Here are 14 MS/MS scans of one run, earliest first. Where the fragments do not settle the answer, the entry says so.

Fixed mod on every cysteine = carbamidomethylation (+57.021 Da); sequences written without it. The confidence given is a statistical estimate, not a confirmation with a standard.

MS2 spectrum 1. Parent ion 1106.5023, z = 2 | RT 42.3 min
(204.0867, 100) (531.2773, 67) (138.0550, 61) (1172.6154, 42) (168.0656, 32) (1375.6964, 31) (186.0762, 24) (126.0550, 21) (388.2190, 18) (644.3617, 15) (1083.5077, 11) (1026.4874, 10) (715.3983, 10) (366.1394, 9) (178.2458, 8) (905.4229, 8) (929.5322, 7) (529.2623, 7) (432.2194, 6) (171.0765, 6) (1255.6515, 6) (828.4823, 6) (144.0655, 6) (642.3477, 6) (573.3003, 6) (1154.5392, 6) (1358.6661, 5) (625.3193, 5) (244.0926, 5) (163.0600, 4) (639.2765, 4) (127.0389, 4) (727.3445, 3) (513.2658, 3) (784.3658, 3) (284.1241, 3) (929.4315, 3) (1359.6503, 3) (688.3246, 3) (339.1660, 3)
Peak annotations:
ion	m/z
y5	531.2773
y6 +L	644.3617
y7 +A	715.3983
y8 +L	828.4823
y9 +T	929.5322
b2 +NE	244.0926
b5 +TLA	529.2623
b6 +L	642.3477
y5-H2O	513.2658
b6-NH3	625.3193
ox HexNAc fragment	138.0550
ox HexNAc fragment	144.0655
ox HexNAc-2H2O	168.0656
ox HexNAc-H2O	186.0762
ox HexNAc	204.0867
ox HexHexNAc	366.1394
Y0	1172.6154
Y1	1375.6964
Candidates:
  N[Glycan:HexNAc2Hex3Fuc1]ETLALPAESK with an M+1 precursor [90%]
Calculated monoisotopic mass: 2209.9836 Da
Share of listed intensity explained: 75%
Protein: Target of Nesh-SH3 (ABI3BP, Q7Z7G0)
Order not shown by the fragments: N1-E2, P7-K11

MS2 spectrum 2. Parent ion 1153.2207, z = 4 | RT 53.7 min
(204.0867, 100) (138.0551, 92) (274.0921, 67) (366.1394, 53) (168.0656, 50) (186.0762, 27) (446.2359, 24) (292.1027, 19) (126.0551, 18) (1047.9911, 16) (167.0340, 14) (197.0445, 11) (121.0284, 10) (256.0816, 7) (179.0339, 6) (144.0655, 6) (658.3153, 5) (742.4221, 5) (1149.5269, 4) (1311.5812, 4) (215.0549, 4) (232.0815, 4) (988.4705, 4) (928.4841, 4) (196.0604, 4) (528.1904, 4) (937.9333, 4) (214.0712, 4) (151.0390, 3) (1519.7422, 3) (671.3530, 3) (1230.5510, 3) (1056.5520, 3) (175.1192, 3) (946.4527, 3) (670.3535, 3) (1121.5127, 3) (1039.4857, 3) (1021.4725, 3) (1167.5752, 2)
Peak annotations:
ion	m/z
y1 +R	175.1192
y4 +PSS	446.2359
y6 +PD	658.3153
b6	671.3530
ox HexNAc fragment	138.0551
ox HexNAc fragment	144.0655
ox HexNAc-2H2O	168.0656
ox HexNAc-H2O	186.0762
ox HexNAc	204.0867
ox HexHexNAc	366.1394
ox Hex2HexNAc	528.1904
Y0++	946.4527
Y1++	1047.9911
Y2++	1149.5269
Y3++	1230.5510
Y4++	1311.5812
Candidates:
  TVYVHANQTGYPDPSSR carrying about 2718 Da of N-glycan of unsettled composition [90%]

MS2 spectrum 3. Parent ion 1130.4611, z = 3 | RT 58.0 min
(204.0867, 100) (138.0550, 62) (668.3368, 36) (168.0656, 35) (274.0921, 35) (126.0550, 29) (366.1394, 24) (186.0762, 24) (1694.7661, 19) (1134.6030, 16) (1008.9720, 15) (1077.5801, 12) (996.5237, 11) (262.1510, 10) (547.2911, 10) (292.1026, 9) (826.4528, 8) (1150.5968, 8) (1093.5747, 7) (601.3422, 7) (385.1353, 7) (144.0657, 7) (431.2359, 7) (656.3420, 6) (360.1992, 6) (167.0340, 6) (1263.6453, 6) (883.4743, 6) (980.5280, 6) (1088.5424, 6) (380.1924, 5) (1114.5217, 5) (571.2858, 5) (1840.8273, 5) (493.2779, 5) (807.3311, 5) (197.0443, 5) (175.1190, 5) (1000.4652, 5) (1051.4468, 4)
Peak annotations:
ion	m/z
y1 +R	175.1190
y2 +S	262.1510
y5 +PPD	571.2858
y6 +P	668.3368
b7-NH3	807.3311
b9-H2O	1000.4652
ox HexNAc fragment	138.0550
ox HexNAc fragment	144.0657
ox HexNAc-2H2O	168.0656
ox HexNAc-H2O	186.0762
ox HexNAc	204.0867
ox NeuAc-H2O	274.0921
ox NeuAc	292.1026
ox HexHexNAc	366.1394
Y1	1694.7661
Y1+Fuc	1840.8273
Candidates:
  FEN[Glycan:HexNAc4Hex4Fuc1NeuAc1]QTGFPPPDSR [90%]
Calculated monoisotopic mass: 3388.3611 Da
Share of listed intensity explained: 66%
Protein: Versican core protein (VCAN, P13611)
Order not shown by the fragments: F1-F7, P9-D11

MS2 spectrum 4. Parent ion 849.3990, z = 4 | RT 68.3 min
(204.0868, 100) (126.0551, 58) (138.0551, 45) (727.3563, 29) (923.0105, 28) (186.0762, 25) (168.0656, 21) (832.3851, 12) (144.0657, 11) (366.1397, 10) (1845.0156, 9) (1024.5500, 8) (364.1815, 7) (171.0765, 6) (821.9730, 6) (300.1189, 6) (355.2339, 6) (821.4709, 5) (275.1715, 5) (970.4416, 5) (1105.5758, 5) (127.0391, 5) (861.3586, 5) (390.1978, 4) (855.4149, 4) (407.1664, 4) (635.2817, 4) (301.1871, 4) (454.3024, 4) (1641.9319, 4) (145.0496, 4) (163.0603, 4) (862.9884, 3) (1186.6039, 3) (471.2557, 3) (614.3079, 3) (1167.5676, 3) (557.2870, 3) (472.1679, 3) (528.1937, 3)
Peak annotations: -
Candidates: no peptide assigned

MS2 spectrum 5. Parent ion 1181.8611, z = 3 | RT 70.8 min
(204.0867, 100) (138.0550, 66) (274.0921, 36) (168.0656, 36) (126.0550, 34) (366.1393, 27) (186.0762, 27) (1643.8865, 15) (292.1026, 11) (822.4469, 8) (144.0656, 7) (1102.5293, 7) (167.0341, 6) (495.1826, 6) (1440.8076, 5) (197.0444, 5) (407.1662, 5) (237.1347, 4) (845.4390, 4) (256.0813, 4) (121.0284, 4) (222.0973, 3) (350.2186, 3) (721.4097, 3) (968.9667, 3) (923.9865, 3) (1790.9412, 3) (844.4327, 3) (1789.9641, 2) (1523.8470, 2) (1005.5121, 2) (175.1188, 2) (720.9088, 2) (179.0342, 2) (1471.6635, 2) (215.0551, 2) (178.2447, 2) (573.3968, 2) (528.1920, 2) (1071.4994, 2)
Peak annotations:
ion	m/z
y5	573.3968
b2 +VH	237.1347
b3 +I	350.2186
ox HexNAc fragment	138.0550
ox HexNAc fragment	144.0656
ox HexNAc-2H2O	168.0656
ox HexNAc-H2O	186.0762
ox HexNAc	204.0867
ox NeuAc-H2O	274.0921
ox NeuAc	292.1026
ox HexHexNAc	366.1393
ox Hex2HexNAc	528.1920
Y0++	720.9088
Y1++	822.4469
Y2++	923.9865
Y0	1440.8076
Y1	1643.8865
Y1+Fuc	1789.9641
Y0++ iso1	721.4097
Candidates:
  VHIN[Glycan:HexNAc5Hex4Fuc1NeuAc1]TTSDSILLK with an M+2 precursor [90%]
Calculated monoisotopic mass: 3540.5599 Da
Share of listed intensity explained: 78%
Protein: Target of Nesh-SH3 (ABI3BP, Q7Z7G0)
Order not shown by the fragments: V1-H2, N4-D8, S9-K13

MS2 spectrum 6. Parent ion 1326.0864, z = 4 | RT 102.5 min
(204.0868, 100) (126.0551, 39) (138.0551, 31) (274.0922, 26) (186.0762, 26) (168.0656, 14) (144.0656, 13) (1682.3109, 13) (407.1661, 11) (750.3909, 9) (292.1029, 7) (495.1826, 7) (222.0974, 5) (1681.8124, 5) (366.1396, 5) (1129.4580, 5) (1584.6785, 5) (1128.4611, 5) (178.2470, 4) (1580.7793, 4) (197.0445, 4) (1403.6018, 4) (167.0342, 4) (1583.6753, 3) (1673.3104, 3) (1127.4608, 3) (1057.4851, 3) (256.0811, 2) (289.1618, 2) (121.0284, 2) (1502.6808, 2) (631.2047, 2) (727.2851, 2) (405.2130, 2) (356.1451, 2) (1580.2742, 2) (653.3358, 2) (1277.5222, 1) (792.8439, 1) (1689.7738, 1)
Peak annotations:
ion	m/z
y6	653.3358
y7 +P	750.3909
y9 +FC	1057.4851
y13	1403.6018
y14 +V	1502.6808
b3 +YIQ	405.2130
ox HexNAc fragment	138.0551
ox HexNAc fragment	144.0656
ox HexNAc-2H2O	168.0656
ox HexNAc-H2O	186.0762
ox HexNAc	204.0868
ox NeuAc-H2O	274.0922
ox NeuAc	292.1029
ox HexHexNAc	366.1396
Y0++	1580.2742
Y1++	1681.8124
Y0++ iso1	1580.7793
Y1++ iso1	1682.3109
Candidates:
  YIQVVYLHNNNISVVGSSDFCPPGHNTK with an N-glycan of about 2142 Da, composition not settled [90%]

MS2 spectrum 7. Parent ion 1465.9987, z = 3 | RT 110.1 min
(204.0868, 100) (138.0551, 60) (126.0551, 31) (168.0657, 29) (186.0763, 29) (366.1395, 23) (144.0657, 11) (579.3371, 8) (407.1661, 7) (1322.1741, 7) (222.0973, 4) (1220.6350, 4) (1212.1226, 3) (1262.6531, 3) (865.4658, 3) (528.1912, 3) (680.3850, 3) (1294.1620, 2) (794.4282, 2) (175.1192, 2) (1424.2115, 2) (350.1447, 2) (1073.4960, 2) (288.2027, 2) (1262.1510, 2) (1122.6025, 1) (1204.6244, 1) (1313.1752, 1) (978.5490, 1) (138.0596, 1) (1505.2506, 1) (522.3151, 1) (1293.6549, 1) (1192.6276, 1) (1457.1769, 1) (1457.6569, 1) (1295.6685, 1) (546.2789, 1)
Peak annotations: -
Candidates: no confident match

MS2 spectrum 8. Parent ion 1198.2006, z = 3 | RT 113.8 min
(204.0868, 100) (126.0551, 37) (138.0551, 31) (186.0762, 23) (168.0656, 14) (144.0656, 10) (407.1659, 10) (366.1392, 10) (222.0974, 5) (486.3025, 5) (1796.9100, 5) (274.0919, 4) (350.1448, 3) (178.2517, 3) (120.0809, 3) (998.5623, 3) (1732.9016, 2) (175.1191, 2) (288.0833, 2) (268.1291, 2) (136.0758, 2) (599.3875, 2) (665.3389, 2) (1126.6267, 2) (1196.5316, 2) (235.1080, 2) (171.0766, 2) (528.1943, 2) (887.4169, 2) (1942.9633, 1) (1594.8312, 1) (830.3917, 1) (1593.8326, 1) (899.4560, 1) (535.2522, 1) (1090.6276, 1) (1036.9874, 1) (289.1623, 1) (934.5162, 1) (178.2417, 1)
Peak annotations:
ion	m/z
y1 +R	175.1191
y4 +PTL	486.3025
y5 +L	599.3875
y10	1090.6276
ox HexNAc fragment	138.0551
ox HexNAc fragment	144.0656
ox HexNAc-2H2O	168.0656
ox HexNAc-H2O	186.0762
ox HexNAc	204.0868
ox HexHexNAc	366.1392
ox Hex2HexNAc	528.1943
Y0	1593.8326
Y1	1796.9100
Y1+Fuc	1942.9633
internal SF	235.1080
imm(F)	120.0809
Y0 iso1	1594.8312
Candidates:
  M[Oxidation]IENGSLSFLPTLR plus an N-glycan near 1997 Da; its composition is open, taking the precursor as the M+2 isotope peak [90%]

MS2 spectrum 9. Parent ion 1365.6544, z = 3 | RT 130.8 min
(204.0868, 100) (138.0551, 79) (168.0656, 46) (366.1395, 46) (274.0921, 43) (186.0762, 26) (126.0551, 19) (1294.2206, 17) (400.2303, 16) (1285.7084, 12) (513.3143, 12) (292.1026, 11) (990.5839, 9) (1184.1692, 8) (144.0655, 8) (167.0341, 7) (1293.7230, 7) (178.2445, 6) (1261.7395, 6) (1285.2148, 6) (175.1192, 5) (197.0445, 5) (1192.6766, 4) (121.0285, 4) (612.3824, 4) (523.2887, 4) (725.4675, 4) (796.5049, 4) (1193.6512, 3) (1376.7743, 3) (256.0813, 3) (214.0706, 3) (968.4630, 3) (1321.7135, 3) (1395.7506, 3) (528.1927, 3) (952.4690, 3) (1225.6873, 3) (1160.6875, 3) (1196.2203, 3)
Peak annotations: -
Candidates: not identified

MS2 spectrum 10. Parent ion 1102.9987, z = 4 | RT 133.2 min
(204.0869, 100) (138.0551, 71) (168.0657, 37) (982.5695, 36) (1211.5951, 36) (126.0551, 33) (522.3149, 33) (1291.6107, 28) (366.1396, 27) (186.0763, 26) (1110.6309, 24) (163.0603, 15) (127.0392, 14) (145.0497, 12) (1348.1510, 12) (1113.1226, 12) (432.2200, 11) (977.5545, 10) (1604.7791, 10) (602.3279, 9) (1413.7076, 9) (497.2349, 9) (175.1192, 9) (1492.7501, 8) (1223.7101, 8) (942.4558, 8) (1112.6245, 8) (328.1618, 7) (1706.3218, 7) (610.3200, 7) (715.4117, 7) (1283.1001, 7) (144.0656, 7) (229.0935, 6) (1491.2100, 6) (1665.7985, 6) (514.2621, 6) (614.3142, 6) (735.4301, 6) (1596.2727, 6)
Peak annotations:
ion	m/z
y1 +R	175.1192
y4 +PHL	522.3149
y6 +NV	735.4301
y8 +LE	977.5545
y12	1413.7076
y14 +HD	1665.7985
y16++ +AF	942.4558
y21++	1211.5951
y22++ +C	1291.6107
y23++ +I	1348.1510
y26++ +GTQ	1491.2100
b5	514.2621
y22-NH3++	1283.1001
b5-NH3	497.2349
b6-NH3	610.3200
ox HexNAc fragment	138.0551
ox HexNAc fragment	144.0656
ox HexNAc-2H2O	168.0657
ox HexNAc-H2O	186.0763
ox HexNAc	204.0869
ox HexHexNAc	366.1396
Y0++	1604.7791
Y1++	1706.3218
Candidates:
  INGTQICPNDLVAFHDFSSDLENVPHLR plus an N-glycan near 1200 Da; its composition is open [90%]

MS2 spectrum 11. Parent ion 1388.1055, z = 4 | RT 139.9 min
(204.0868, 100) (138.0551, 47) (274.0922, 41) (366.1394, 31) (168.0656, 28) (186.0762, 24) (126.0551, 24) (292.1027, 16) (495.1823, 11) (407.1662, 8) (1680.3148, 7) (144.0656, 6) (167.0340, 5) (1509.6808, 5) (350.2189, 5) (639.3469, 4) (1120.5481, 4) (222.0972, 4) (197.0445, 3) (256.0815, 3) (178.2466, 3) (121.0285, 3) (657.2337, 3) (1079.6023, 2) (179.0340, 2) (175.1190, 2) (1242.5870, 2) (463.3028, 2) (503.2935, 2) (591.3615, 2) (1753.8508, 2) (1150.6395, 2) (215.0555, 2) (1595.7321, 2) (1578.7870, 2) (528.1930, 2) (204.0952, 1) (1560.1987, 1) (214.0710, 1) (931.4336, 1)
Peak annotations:
ion	m/z
y1 +R	175.1190
y5	639.3469
b3 +VIH	350.2189
b4 +L	463.3028
b5 +Q	591.3615
b9	1079.6023
b10 +A	1150.6395
ox HexNAc fragment	138.0551
ox HexNAc fragment	144.0656
ox HexNAc-2H2O	168.0656
ox HexNAc-H2O	186.0762
ox HexNAc	204.0868
ox NeuAc-H2O	274.0922
ox NeuAc	292.1027
ox HexHexNAc	366.1394
ox Hex2HexNAc	528.1930
ox HexHexNAcNeuAc	657.2337
Y1+++	1120.5481
Y0++	1578.7870
Y1++	1680.3148
Candidates:
  VIHLQFNNIASITDDTFCKANDTSYIR plus an N-glycan near 2393 Da; its composition is open [90%]

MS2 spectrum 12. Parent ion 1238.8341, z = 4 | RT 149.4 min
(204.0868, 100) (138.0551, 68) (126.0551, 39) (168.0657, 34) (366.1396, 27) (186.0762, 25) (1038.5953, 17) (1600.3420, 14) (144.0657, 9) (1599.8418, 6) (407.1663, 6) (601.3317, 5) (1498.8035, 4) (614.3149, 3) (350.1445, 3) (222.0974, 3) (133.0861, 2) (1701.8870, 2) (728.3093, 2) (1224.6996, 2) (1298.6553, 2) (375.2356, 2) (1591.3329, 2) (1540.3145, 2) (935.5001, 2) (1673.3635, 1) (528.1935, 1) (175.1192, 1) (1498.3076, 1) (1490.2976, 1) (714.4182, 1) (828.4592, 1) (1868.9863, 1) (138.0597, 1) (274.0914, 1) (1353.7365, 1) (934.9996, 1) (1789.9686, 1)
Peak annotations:
ion	m/z
y1 +R	175.1192
y3 +SL	375.2356
y5 +PE	601.3317
y6 +L	714.4182
y7 +N	828.4592
y9 +PL	1038.5953
y11 +SV	1224.6996
y12 +E	1353.7365
ox HexNAc fragment	138.0551
ox HexNAc fragment	144.0657
ox HexNAc-2H2O	168.0657
ox HexNAc-H2O	186.0762
ox HexNAc	204.0868
ox HexHexNAc	366.1396
ox Hex2HexNAc	528.1935
Y0++	1498.3076
Y1++	1599.8418
Y0++ iso1	1498.8035
Y1++ iso1	1600.3420
Candidates:
  LNNLTFLYLDHNALESVPLNLPESLR plus an N-glycan near 1956 Da; its composition is open, taking the precursor as the M+1 isotope peak [90%]

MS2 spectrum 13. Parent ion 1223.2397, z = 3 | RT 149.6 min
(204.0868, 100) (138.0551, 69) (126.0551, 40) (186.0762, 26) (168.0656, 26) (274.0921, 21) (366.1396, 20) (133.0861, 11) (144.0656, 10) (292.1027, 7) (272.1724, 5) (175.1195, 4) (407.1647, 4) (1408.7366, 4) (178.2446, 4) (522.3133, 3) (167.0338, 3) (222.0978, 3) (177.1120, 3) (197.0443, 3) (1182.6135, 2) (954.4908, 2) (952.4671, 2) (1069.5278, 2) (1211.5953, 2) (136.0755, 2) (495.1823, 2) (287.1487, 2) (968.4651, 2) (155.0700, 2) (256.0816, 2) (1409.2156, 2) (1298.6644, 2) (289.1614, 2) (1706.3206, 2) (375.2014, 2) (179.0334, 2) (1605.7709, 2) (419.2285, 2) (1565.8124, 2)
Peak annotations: -
Candidates: none found

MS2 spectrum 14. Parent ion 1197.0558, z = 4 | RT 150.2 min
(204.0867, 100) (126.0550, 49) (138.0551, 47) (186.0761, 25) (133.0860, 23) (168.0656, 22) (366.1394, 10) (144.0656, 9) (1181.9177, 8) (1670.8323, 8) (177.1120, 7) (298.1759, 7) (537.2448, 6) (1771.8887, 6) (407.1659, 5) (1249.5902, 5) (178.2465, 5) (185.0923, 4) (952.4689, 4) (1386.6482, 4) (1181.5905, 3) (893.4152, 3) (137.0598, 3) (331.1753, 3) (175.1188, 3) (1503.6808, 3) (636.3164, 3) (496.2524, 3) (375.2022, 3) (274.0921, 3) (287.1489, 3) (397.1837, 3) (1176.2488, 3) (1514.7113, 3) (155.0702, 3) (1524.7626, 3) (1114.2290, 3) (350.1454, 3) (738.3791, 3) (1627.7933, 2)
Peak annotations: -
Candidates: unknown

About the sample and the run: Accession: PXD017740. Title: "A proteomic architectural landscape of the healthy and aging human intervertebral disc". In terms of species, the sample is from Homo sapiens. Conditions of this sample: material: intervertebral disc; extract: 4M guanidine hydrochloride extract, tryptic peptides; fraction: high pH reversed-phase fraction 2. Proteolysis: trypsin. These are HCD spectra acquired on Orbitrap Fusion Lumos.